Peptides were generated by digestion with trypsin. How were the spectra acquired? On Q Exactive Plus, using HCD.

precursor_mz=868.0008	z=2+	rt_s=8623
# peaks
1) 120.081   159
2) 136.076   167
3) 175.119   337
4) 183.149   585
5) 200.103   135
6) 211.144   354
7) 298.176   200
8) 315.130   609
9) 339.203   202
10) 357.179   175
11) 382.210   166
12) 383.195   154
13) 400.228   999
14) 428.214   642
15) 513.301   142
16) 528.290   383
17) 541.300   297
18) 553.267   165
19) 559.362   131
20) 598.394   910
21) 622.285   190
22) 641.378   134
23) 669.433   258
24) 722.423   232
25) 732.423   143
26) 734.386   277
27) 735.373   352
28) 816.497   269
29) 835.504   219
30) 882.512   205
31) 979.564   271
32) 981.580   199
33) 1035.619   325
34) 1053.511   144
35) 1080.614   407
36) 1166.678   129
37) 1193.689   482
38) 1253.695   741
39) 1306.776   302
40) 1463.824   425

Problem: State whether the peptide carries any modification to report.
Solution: Negative.

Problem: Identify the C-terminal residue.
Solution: Arginine (R)

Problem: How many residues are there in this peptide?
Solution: Its length is 16 residues.

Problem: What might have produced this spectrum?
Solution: TGIPISMSLLYLTVAR
Match confidence: 98%

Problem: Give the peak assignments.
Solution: 1253.695 [y(11)], 1463.824 [y(13)], 175.119 [y(1)], 1035.619 [y(9)], 722.423 [y(6)], 835.504 [y(7)], 298.176 [internal PIS], 136.076 [immonium Y], 732.423 [y(13)^2+], 559.362 [y(5)], 1166.678 [y(10)]
Apparently also in the isolation window: AGADIIITYFAPQLLK/2 at m/z 867.50, with 200.103 [b(3)], 315.130 [b(4)], 428.214 [b(5)], 541.300 [b(6)], 598.394 [y(5)], 669.433 [y(6)], 816.497 [y(7)], 979.564 [y(8)], 1080.614 [y(9)], 1193.689 [y(10)], 1306.776 [y(11)]